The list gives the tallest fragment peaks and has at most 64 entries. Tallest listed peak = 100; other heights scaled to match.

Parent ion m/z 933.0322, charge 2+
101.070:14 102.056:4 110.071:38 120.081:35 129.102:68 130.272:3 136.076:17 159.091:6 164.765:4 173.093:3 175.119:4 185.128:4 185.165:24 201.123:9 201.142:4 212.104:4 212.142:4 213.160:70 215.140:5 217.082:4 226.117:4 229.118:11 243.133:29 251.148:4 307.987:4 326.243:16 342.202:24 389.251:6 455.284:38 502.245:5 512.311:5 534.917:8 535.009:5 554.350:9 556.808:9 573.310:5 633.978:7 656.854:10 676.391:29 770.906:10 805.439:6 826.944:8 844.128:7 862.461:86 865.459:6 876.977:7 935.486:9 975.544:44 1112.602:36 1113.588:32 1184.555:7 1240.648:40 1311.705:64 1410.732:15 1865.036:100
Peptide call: LVLEVAQHLGESTVRTI [99%]
PTMs: none
Theoretical neutral mass: 1864.0418 Da
Error: +4.3 ppm
Explained intensity: 71%
Protein: ATP synthase F(1) complex catalytic subunit beta, mitochondrial (Atp5f1b, P56480)
Location: 95-111
Species: Mus musculus
Ion assignments: y3 = 389.251; y6 = 676.391; y7 = 805.439; y8 = 862.461; y9 = 975.544; y10 = 1112.602; y10^2 = 556.808; y11 = 1240.648; y12 = 1311.705; y15^2 = 826.944; b2 = 213.160; b3 = 326.243; b4 = 455.284; b5 = 554.350; y2-H2O = 215.140; a2 = 185.165; parent = 1865.036; internal-TV = 201.123; internal-ES = 217.082; internal-EV = 229.118; internal-LE = 243.133; internal-HL = 251.148; internal-VLE = 342.202; imm. Q = 101.070; imm. E = 102.056; imm. H = 110.071

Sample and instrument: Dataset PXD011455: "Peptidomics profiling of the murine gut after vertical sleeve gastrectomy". The sample was sourced from Mus musculus. Sample details: extract: 80% acetonitrile supernatant, HLB solid phase extraction, reduced and alkylated peptides. The peptides were analyzed without enzymatic digestion. Acquisition was done on Q Exactive.